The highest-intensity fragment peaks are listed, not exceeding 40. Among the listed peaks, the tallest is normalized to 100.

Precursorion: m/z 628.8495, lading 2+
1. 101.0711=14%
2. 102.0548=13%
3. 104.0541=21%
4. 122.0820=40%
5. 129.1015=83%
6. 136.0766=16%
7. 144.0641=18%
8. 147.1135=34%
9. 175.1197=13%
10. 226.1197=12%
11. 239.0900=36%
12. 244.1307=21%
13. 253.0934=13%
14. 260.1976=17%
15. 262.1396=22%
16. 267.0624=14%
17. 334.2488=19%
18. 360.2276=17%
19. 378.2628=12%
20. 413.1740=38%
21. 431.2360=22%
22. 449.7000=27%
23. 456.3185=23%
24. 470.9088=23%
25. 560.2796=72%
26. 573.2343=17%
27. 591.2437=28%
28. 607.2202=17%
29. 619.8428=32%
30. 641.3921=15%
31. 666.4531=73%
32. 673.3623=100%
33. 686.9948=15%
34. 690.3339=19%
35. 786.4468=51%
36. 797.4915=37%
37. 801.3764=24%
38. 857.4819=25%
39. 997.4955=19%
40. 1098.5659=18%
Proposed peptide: DTDKMPLPVIK
How sure: 99%
Modified residues: none; Chemical formula: C56H97N13O17S; Mass error: -0.1 ppm; Matched intensity: 36%; Backbone bonds with an ion: 5 of 10; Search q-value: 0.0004; Protein match: fumarate hydratase (GSPATT00011064001, A0CXB5); Protein positions: 53-63; Order not fixed by the main ion series: D1-K4, P6-L7, P8-V9
Peak annotations: 147.1135 = y1+; 260.1976 = y2+; 456.3185 = y4+; 666.4531 = y6+; 797.4915 = y7+; 591.2437 = b5+; 801.3764 = b7+; 997.4955 = b9+; 129.1015 = y1-H2O+; 573.2343 = b5-H2O+; 619.8428 = prec-H2O++; 104.0541 = M immonium

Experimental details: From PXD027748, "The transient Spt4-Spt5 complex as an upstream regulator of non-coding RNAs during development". This sample is of Paramecium tetraurelia origin. The digest was prepared with trypsin. Analysis was carried out on Q Exactive.